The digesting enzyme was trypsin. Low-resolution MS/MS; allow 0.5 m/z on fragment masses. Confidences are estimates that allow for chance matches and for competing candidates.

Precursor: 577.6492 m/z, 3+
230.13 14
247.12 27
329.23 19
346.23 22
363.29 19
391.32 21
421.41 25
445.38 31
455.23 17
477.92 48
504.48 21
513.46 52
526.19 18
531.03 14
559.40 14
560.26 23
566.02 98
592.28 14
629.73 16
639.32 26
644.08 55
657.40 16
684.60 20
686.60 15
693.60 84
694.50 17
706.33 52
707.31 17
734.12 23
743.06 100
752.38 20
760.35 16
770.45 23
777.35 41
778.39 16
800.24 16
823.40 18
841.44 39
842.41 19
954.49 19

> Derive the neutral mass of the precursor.
That works out to 1729.926 Da: (m/z − 1.00728) × 3.

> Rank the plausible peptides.
ETLEALIALANFVVNN (99%)

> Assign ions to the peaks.
247.12: y(2) +NN | 346.23: y(3) +V | 445.38: y(4) +V | 592.28: y(5) +F | 706.33: y(6) +N | 777.35: y(7) +A | 657.40: b(6) | 770.45: b(7) +I | 841.44: b(8) +A | 421.41: b(8)²⁺ | 954.49: b(9) +L | 477.92: b(9)²⁺ | 513.46: b(10)²⁺ +A | 644.08: b(12)²⁺ +NF | 693.60: b(13)²⁺ +V | 743.06: b(14)²⁺ +V | 800.24: b(15)²⁺ +N | 760.35: y(7)-NH3 | 455.23: b(4)-H2O | 526.19: b(5)-H2O | 639.32: b(6)-H2O | 752.38: b(7)-H2O | 504.48: b(10)-H2O²⁺ | 684.60: b(13)-H2O²⁺ | 734.12: b(14)-H2O²⁺ | 329.23: y(3)-NH3 or b(6)²⁺ | 707.31: y(6) iso1 | 778.39: y(7) iso1 | 842.41: b(8) iso1